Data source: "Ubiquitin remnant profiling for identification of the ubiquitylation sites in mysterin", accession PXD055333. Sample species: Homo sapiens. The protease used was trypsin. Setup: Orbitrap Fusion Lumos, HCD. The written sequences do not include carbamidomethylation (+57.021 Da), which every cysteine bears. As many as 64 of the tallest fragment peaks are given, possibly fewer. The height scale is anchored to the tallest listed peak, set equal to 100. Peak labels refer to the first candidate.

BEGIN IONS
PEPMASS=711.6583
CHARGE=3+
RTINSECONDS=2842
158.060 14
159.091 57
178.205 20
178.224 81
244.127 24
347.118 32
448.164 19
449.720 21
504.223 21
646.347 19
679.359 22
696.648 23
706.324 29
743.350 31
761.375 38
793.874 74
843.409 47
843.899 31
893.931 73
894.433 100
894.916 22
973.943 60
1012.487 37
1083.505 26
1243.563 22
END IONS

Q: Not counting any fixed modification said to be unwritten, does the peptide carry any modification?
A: Yes, the peptide carries a diglycine remnant of ubiquitin on K6.

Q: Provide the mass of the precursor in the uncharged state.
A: First m/z − 1.00728, then × 3: 2131.953 Da.

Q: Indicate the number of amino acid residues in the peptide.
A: 18 residues.

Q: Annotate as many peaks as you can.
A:
| m/z | ion |
|---|---|
| 646.347 | y6 |
| 761.375 | y7 |
| 449.720 | y8++ |
| 1012.487 | y10 |
| 1083.505 | y11 |
| 1243.563 | y12 |
| 743.350 | y13++ |
| 793.874 | y14++ |
| 843.409 | y15++ |
| 893.931 | y16++ |
| 973.943 | y17++ |
| 347.118 | b2 |
| 448.164 | b3 |
| 504.223 | int. TK[GG]C |
| 159.091 | immonium W |
| 894.433 | y16++ M+1 |

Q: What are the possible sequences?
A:
  WCTVTK[GG]CAGGHDDATLAR (very strong)

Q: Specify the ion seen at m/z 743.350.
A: At m/z 743.350 the ion is y13++, which denotes the last 13 residues (KCAGGHDDATLAR), charge 2+.

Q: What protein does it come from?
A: DNA ligase 3 (LIG3, P49916), residues 723 to 740.

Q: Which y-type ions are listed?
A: y6, y7, y8, y10, y11, y12, y13, y14, y15, y16 and y17.

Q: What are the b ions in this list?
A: b2 and b3.